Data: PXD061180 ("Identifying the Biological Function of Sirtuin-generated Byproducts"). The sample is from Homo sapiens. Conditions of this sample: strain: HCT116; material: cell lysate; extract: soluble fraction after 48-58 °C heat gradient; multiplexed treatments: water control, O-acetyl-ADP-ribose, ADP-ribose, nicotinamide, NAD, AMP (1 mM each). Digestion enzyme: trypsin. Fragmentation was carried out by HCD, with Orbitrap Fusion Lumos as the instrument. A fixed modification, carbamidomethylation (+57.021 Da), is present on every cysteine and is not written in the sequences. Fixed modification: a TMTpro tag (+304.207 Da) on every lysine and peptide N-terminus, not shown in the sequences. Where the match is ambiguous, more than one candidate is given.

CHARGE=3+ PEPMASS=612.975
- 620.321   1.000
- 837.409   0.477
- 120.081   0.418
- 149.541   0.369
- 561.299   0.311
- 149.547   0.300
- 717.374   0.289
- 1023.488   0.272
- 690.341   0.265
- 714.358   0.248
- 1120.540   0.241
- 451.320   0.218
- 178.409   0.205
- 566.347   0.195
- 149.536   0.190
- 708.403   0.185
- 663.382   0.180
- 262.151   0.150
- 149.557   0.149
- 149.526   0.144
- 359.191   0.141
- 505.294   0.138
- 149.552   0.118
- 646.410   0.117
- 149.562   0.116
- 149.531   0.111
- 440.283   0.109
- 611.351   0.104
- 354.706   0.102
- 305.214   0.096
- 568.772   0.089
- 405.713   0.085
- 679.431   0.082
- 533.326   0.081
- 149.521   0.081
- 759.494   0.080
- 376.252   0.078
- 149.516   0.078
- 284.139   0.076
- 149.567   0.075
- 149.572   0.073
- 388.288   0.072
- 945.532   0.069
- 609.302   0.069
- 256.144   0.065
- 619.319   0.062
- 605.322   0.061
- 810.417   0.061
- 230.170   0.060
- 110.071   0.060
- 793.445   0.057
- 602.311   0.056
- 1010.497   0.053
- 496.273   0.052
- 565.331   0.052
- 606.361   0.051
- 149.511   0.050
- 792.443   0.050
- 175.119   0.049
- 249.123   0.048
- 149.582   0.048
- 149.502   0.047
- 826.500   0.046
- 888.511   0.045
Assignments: 120.08 immonium F; 175.12 y1+; 256.14 internal PW-CO; 262.15 y2+; 284.14 internal PW; 305.21 cleaved tag; 376.25 b1+; 505.29 b2+; 561.30 y5+; 602.31 b3-H2O+; 609.30 y10++; 620.32 b3+; 690.34 y6+; 717.37 b4+; 837.41 y7+; 1023.49 y8+; 1120.54 y9+
Proposed peptide: AEDPPWFEGLESR (99%)
Matched intensity: 44%
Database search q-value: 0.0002
Protein's organism: Homo sapiens
Stretches of unproven order: G9-E11